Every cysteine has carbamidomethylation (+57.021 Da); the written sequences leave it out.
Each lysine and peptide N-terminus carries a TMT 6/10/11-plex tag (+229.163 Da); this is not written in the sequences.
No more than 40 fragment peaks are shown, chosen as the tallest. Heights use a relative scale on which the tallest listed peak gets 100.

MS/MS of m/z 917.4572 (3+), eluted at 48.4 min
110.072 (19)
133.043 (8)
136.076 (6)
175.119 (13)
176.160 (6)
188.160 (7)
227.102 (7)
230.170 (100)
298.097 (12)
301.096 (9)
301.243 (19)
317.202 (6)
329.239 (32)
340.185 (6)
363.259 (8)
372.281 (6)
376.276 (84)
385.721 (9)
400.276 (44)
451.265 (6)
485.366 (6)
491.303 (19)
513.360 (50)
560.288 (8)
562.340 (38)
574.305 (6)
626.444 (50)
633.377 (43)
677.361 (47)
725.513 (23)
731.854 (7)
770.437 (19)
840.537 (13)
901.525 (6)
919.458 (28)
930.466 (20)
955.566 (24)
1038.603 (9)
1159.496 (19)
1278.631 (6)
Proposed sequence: VAILVDDM[Oxidation]ADTCGTICHAADK
Assignment confidence: 99%
Competing matches: none
Mods: oxidation on M8
Molecular formula: C109[13C]8H194N28[15N]2O39S3
Calculated monoisotopic mass: 2749.3491 Da
Mass error: +0.3 ppm
Intensity explained: 77%
Cleavages seen: 14 of 20
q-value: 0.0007
Residues whose order the peaks leave open: M8-D10, T11-I15
Explained peaks: H immonium 110.072, C(cam) immonium 133.043, whole tag 230.170, internal CH 298.097, a1 301.243, b1 329.239, a2 372.281, y1 376.276, y5 2+ 385.721, b2 400.276, a3 485.366, y2 491.303, b3 513.360, y3 562.340, b4 626.444, y4 633.377, b5 725.513, y11 2+ 731.854, y5 770.437, b6 840.537, y6 930.466, b7 955.566, b8-CH4SO 1038.603

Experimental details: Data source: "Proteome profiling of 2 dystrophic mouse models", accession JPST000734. This one is from Mus musculus. The sample was digested using trypsin. MS instrument: Q Exactive | fragmentation: HCD.